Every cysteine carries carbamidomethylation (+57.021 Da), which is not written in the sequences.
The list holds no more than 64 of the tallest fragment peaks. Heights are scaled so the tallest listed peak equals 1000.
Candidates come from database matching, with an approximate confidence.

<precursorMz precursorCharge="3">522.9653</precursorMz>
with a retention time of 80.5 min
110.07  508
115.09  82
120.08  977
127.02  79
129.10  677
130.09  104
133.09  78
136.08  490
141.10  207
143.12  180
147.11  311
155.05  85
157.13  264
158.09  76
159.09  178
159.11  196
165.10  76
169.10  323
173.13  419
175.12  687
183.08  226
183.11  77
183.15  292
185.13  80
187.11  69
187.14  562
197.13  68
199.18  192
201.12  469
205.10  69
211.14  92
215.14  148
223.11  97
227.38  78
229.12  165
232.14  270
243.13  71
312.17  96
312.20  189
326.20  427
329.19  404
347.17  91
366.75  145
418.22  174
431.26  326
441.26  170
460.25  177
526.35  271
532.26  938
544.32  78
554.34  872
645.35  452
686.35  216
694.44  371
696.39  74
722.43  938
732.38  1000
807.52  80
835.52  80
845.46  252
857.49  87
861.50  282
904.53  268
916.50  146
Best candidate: NRLGLPALSINWGR
Conf.: 99%
Modifications: none
Molecular formula: C70H115N23O18
Mass error: -3.2 ppm
Explained intensity: 43%
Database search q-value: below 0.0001
Protein match: Polyketide synthase (MXAN_4297, Q1D4F1)
Protein positions: 1619-1632
Organism: Myxococcus xanthus
Order taken from the database: N1-G4
Labelled peaks: 158.09: y1-NH3, 159.09: W immonium, 175.12: y1, 232.14: y2, 326.20: b6²⁺, 418.22: y3, 441.26: b4, 526.35: a5, 532.26: y4, 554.34: b5, 645.35: y5, 694.44: a7, 722.43: b7, 732.38: y6, 807.52: a8, 835.52: b8, 845.46: y7, 904.53: b9-H2O, 916.50: y8

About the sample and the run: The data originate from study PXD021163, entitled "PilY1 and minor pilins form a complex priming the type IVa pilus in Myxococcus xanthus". Species of origin: Myxococcus xanthus DK 1622. The study asks how PilY1 and four minor pilins contribute to type IVa pilus extension in Myxococcus xanthus. Label-free proteomics was used on whole-cell extracts of cells grown on CTT agar and on pull-downs of tagged PilY1.3 or PilW3 against tagged GFP controls, to find interaction partners within the pilus machine. Conditions of this sample: strain: DK1622 derivative. Digestion enzyme: trypsin. Acquired on Q Exactive.